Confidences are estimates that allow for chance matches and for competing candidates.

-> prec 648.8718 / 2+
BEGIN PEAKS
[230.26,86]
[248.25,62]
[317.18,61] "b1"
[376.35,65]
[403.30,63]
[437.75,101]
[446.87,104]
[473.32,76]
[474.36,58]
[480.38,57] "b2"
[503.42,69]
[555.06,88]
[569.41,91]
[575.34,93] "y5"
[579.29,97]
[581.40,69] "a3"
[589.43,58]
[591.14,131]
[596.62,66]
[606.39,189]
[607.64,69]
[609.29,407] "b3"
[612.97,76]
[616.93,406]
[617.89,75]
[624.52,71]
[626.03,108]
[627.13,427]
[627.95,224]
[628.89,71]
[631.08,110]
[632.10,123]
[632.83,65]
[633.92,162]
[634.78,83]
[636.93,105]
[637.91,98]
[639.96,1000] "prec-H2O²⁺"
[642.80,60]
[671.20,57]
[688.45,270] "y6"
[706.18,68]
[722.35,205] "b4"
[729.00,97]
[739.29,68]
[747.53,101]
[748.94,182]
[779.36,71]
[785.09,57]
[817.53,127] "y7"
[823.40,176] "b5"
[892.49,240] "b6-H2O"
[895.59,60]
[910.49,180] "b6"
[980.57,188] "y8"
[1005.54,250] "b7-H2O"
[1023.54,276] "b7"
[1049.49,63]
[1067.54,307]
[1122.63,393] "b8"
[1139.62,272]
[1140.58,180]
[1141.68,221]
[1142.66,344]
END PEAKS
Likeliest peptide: [TMT6plex]-SYEITSLVR (almost certain, 99%)
Modified residues: a TMT 6/10/11-plex tag on the N-terminus | Molecular formula: C55[13C]4H98N13[15N]O18 | Cleavages seen: 8 of 8 | From protein: Sphingomyelin phosphodiesterase 4 (Smpd4, Q6ZPR5) | Protein's organism: Mus musculus | Precursor neutral mass: 1295.729 Da

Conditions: The biological material was derived from Mus musculus. Sample conditions: strain: NIH3T3; material: cell lysate; extract: biotinylated 20(S)-hydroxycholesterol probe pulldown; method: TMT6plex labelling, real-time search. The proteins were cleaved with trypsin. The technique used to fragment the peptides was CID. MS2 resolution: low (0.5 m/z tolerance).